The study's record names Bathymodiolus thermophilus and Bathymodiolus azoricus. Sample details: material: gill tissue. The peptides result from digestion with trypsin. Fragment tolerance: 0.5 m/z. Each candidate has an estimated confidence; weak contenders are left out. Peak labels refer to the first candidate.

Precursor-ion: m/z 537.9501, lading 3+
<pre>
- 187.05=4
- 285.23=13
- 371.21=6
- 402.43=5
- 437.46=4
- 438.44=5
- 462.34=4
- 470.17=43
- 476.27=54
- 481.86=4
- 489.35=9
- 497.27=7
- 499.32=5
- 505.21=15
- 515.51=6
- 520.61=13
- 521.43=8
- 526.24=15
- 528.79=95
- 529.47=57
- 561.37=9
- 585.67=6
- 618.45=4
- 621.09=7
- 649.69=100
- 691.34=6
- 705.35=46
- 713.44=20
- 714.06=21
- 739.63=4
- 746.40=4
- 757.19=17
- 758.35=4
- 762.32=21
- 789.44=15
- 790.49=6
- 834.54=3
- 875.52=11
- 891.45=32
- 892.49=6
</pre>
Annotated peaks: [(402.43, "y4"), (515.51, "y5 +L"), (621.09, "y13++"), (649.69, "y14++ +G"), (713.44, "y15++ +Q"), (757.19, "y16++ +S"), (505.21, "y16+++"), (187.05, "b2 +VS"), (497.27, "y5-H2O")]
Possible sequences:
1. VSQGAKPGEGGELPGTK	confident
Modified residues: none
Chemical formula: C68H114N20O25
Error: +1.3 ppm
Matched intensity: 25%
Bonds covered: 6 of 16
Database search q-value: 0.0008
Observed mass: 1610.828 Da
Residues the ladder does not order: A5-E12, P14-K17